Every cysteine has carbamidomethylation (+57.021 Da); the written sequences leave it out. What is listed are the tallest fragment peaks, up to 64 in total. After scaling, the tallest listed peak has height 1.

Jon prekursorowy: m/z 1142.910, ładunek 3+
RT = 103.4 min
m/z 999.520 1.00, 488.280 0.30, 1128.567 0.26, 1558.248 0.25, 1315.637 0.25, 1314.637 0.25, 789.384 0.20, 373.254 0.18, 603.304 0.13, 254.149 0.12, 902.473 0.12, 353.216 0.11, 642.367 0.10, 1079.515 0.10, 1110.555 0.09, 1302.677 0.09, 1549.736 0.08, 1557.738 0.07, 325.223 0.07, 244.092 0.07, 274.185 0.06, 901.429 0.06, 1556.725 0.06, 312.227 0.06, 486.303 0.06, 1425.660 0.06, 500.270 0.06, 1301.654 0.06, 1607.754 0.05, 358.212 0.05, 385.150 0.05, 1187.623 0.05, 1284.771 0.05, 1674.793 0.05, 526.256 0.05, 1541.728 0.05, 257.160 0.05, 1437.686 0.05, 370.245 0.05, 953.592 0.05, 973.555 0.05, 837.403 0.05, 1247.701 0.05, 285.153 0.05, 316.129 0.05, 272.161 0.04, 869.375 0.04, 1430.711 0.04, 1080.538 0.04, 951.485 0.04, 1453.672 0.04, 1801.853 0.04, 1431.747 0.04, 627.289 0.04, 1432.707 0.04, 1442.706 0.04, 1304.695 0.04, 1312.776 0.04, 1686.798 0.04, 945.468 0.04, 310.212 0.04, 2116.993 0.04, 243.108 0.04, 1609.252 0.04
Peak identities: {"274.19": "y2 +VR", "373.25": "y3 +V", "488.28": "y4 +D", "603.30": "y5 +D", "789.38": "y6 +W", "902.47": "y7 +L", "999.52": "y8 +P", "500.27": "y8++", "1128.57": "y9 +E", "1314.64": "y10 +W", "1442.71": "y11 +Q", "1556.73": "y12 +N", "1315.64": "y20++", "1558.25": "y24++", "312.23": "b3 +LVV", "953.59": "b8", "1312.78": "b11 +PYV", "257.16": "y2-NH3", "1110.56": "y9-H2O", "1425.66": "y11-NH3", "1549.74": "y24-NH3++", "1284.77": "a11", "243.11": "int(NQ)", "244.09": "int(NE)", "310.21": "int(VPL)", "316.13": "int(WE)", "358.21": "int(PLF)", "642.37": "int(PLFQR)", "1557.74": "y12 M+1"}
Putative peptide: LVVPLFQRPYVWNEENQWEPLWDDVVR, probability 0.99
Chemical formula: C162H232N40O43 | Backbone bonds with an ion: 15 of 26 | Protein match: DUF262 domain-containing protein (NITMOv2_3340, A0A0K2GFJ8) | Residues: 18-44 | Organism: Nitrospira moscoviensis | Neutral mass: 3425.708 Da

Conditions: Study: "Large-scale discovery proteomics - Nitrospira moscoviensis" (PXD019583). The sample under study is from Nitrospira moscoviensis. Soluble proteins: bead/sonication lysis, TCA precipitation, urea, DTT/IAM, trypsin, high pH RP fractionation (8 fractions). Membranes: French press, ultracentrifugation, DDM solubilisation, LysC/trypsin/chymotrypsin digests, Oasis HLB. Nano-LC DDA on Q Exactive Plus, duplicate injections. Conditions of this sample: run type: fraction series; strain: M-1; genome: NZ_CP011801.1; material: cells; medium: NOB mineral salts medium with nitrite; setting: membrane bioreactor, steady state; extract: soluble protein fraction, high pH reversed-phase fractionated; fraction: high pH fraction 8. Proteins were digested with trypsin.